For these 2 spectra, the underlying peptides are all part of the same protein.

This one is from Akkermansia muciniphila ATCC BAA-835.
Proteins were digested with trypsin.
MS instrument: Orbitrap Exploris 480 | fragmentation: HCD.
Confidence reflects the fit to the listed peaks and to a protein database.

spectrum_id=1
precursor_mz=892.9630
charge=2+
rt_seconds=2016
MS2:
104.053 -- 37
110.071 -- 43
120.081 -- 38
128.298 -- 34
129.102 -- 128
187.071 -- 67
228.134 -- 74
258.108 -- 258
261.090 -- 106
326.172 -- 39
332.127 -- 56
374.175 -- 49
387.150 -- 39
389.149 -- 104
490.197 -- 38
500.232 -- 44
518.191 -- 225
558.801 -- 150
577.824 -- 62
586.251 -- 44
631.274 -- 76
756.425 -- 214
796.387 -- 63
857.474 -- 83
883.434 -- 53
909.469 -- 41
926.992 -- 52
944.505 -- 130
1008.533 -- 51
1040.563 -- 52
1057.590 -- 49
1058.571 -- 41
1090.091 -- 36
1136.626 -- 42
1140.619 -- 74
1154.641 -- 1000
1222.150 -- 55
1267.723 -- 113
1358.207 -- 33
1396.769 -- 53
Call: DAAMELPLSTPNADIVK
Confidence: 99%
Annotation:
y7: 756.425
y8: 857.474
y9: 944.505
y10: 1057.590
y11: 1154.641
y11²⁺: 577.824
y12: 1267.723
y13: 1396.769
b2: 187.071
b3: 258.108
b4: 389.149
b5: 518.191
b6: 631.274
y1-H2O: 129.102
y10-NH3: 1040.563
y11-H2O: 1136.626
a5: 490.197
internal ME: 261.090
internal AME: 332.127
internal MEL: 374.175
Imm-M: 104.053

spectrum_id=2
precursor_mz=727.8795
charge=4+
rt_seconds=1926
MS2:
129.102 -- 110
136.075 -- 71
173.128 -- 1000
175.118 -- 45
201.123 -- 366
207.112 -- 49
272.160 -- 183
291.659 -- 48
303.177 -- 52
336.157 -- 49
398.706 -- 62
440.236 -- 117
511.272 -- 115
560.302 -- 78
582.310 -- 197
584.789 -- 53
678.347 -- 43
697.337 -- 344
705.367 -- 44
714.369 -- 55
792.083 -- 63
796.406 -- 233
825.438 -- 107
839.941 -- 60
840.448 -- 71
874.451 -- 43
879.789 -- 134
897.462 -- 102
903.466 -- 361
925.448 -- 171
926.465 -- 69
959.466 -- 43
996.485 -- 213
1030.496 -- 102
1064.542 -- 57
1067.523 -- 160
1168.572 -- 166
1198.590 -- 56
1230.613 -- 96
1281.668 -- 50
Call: SIAYTFLYRDPAKTLTAAEVDAAHQR
Confidence: 99%
Annotation:
y1: 175.118
y2: 303.177
y3: 440.236
y4: 511.272
y5: 582.310
y5²⁺: 291.659
y6: 697.337
y7: 796.406
y7²⁺: 398.706
y8: 925.448
y9: 996.485
y10: 1067.523
y11: 1168.572
y11²⁺: 584.789
y16²⁺: 839.941
y16³⁺: 560.302
y17²⁺: 897.462
y22³⁺: 825.438
y23³⁺: 879.789
y24³⁺: 903.466
b2: 201.123
b3: 272.160
b10: 1230.613
a2: 173.128
internal AYT: 336.157
Imm-Y: 136.075
y16²⁺ isotope: 840.448

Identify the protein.
Phenylalanine--tRNA ligase beta subunit (pheT, B2UP38).

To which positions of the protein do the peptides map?
DAAMELPLSTPNADIVK (750-766), SIAYTFLYRDPAKTLTAAEVDAAHQR (799-824).

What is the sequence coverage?
Residues covered: 43; residues in the protein: 839; coverage: 5%.